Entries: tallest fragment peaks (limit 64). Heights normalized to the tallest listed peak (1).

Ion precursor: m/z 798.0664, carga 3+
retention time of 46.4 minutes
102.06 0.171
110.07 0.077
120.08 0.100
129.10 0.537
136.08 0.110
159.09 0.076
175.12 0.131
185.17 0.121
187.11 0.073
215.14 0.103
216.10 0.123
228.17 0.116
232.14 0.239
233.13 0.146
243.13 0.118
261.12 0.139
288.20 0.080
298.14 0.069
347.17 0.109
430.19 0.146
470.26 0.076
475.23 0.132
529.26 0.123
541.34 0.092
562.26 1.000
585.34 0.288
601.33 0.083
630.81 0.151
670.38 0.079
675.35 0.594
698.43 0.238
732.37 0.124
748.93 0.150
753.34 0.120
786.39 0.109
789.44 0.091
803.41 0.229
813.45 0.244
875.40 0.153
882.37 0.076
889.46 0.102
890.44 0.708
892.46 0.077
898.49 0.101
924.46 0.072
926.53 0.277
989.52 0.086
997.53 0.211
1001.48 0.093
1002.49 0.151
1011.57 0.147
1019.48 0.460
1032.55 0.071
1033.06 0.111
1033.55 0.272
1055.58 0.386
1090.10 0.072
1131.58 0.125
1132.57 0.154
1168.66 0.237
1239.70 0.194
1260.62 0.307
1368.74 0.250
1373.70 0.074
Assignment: VSENVMKTIEEIESQISQDGR (99%)
Molecular formula: C98H166N28O39S | Monoisotopic mass: 2391.1588 Da | Backbone bonds with an ion: 15 of 20 | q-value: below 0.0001 | Species: Methanococcus maripaludis
Assignments:
102.06	E immonium
175.12	y1+
187.11	b2+
215.14	int. TI
216.10	int. SQ
232.14	y2+
243.13	int. IE
298.14	b3-H2O+
347.17	y3+
430.19	b4+
475.23	y4+
529.26	b5+
562.26	y5+
630.81	b11++
675.35	y6+
803.41	y7+
889.46	b8+
890.44	y8+
1001.48	y9-H2O+
1019.48	y9+
1131.58	b10+
1132.57	y10+
1260.62	b11+
1373.70	b12+

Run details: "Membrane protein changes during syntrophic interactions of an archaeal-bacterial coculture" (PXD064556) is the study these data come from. The study's record names Nitratidesulfovibrio vulgaris str. Hildenborough and Methanococcus maripaludis S2. Recorded for this sample: material: whole cells; medium: CCMA medium, anaerobic, 37 °C; time: stationary phase. For digestion, trypsin was used. Fragmentation was carried out by HCD, with Orbitrap Exploris 480 as the instrument.